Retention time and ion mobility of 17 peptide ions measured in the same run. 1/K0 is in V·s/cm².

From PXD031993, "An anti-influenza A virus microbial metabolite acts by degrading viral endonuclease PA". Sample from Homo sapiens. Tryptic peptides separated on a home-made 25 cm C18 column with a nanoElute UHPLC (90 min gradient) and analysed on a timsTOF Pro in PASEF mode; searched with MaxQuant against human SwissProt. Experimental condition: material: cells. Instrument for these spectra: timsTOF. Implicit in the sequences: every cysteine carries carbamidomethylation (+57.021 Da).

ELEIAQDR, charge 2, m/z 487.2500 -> 1/K0 0.832, RT 19.2 min
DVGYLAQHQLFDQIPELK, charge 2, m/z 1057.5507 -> 1/K0 1.234, RT 71.4 min
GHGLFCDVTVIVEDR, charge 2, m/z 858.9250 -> 1/K0 1.096, RT 61.3 min
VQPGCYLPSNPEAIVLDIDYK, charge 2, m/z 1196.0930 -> 1/K0 1.291, RT 80.2 min
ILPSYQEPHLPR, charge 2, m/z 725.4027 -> 1/K0 1.032, RT 36.2 min
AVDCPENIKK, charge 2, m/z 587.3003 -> 1/K0 0.898, RT 7.9 min
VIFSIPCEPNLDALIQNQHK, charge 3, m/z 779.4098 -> 1/K0 1.026, RT 76.8 min
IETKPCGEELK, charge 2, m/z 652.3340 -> 1/K0 0.966, RT 10.3 min
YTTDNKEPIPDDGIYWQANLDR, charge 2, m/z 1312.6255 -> 1/K0 1.331, RT 54.3 min
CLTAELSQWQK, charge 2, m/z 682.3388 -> 1/K0 0.985, RT 46.0 min
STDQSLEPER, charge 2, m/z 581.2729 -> 1/K0 0.884, RT 10.7 min
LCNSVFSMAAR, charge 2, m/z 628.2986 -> 1/K0 0.942, RT 42.9 min
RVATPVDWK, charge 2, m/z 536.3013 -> 1/K0 0.888, RT 22.3 min
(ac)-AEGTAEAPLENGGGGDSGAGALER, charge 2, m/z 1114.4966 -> 1/K0 1.232, RT 41.5 min
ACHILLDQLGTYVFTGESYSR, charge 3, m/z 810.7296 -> 1/K0 0.973, RT 73.8 min
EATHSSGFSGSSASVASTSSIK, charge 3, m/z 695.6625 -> 1/K0 1.009, RT 19.8 min
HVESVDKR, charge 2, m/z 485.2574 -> 1/K0 0.835, RT 1.8 min